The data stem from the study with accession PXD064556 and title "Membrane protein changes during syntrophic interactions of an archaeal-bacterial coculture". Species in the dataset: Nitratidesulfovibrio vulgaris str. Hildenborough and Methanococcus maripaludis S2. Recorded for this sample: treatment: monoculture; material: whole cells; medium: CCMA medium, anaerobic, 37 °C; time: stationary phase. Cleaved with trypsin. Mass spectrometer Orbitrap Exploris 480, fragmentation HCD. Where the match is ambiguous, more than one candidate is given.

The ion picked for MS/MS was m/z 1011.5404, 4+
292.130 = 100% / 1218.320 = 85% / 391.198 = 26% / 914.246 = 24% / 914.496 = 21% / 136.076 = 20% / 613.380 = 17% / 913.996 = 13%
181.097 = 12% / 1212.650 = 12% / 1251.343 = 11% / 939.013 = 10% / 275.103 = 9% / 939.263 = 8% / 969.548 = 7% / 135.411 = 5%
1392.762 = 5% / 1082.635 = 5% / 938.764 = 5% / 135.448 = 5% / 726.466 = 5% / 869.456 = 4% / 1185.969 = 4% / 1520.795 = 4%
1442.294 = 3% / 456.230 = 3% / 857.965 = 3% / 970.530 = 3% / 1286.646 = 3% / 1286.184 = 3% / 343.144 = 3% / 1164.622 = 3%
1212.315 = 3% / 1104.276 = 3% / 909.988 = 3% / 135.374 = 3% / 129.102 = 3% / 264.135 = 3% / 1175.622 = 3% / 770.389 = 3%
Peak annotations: 613.380 [y5+], 726.466 [y6+], 969.548 [y8+], 1082.635 [y9+], 1164.622 [y20++], 1392.762 [y24++], 1442.294 [y25++], 1104.276 [y29+++], 1185.969 [y32+++], 1218.320 [y33+++], 913.996 [y33++++], 1251.343 [y34+++], 938.764 [y34++++], 292.130 [b2+], 391.198 [b3+], 129.102 [y1-H2O+], 275.103 [b2-NH3+], 264.135 [a2+], 343.144 [internal PGGM], 456.230 [internal PGGML], 136.076 [imm Y], 914.246 [y33++++ isotope], 914.496 [y33++++ 2nd isotope], 939.013 [y34++++ isotope], 939.263 [y34++++ 2nd isotope]
ID: YQVPGGMLSNLVSQLKEQGALDKFEEVLNEIPNVRK
Match confidence: 0.90
PTMs: none | Matched intensity: 85% | Species: Methanococcus maripaludis | Neutral mass: 4042.132 Da | Stretches of unproven order: Y1-Q2, G5-M7, L8-L11, S13-K16, E17-V27, N29-E30, P32-K36